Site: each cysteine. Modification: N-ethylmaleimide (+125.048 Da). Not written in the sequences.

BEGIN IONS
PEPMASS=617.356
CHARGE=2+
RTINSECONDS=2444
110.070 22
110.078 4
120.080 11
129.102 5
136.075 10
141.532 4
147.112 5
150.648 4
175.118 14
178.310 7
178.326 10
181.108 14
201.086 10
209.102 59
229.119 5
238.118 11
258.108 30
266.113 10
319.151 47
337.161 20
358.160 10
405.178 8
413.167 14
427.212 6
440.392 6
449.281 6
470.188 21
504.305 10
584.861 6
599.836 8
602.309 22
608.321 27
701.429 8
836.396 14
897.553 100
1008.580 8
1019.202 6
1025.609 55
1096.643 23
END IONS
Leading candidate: HAQPVTLAQLR
Est. probability: 99%
Modifications: none
Monoisotopic mass: 1232.6990 Da
Share of listed intensity explained: 58%
Bonds covered: 5 of 10
Measured neutral mass: 1232.697 Da
Residues whose order the peaks leave open: P4-V5, T6-L10
What each peak is:
mz,ion
897.553,y8+
209.102,b2+
1025.609,y9+
319.151,b3-H2O+
1096.643,y10+
110.070,imm. H
337.161,b3+
175.118,y1+
181.108,a2+
504.305,y9-H2O++
701.429,y6+
1008.580,y9-NH3+
449.281,y8++

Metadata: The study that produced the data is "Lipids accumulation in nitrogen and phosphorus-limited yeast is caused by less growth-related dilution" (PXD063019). The study's record names Yarrowia lipolytica and Rhodotorula toruloides. Experimental condition: strain: IFO0880; material: cells; method: label-free data-dependent acquisition, Orbitrap Fusion Lumos. Digested with trypsin. Fragmentation type: HCD.